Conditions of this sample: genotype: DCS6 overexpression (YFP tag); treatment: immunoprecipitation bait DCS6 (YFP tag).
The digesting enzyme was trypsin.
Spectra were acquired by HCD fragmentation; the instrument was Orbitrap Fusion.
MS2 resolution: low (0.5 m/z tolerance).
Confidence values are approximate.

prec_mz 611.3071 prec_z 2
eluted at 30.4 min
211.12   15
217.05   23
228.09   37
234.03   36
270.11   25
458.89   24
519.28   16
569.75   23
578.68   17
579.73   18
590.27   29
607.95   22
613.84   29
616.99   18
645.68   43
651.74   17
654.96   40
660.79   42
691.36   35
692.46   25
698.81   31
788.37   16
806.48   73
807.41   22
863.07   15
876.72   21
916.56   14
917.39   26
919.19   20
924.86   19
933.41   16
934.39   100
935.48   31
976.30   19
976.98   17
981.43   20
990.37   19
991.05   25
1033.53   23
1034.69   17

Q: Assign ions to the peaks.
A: 519.28 is y5+, 590.27 is y6+, 691.36 is y7+, 806.48 is y8+, 934.39 is y9+, 1033.53 is y10+, 976.30 is b10+, 228.09 is y2-H2O+, 788.37 is y8-H2O+, 917.39 is y9-NH3+, 458.89 is y9-H2O++, 270.11 is b3-H2O+, 807.41 is y8+ isotope, 935.48 is y9+ isotope, 1034.69 is y10+ isotope

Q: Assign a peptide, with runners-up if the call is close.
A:
1. TSVQDTASSVAR (prob. 99%)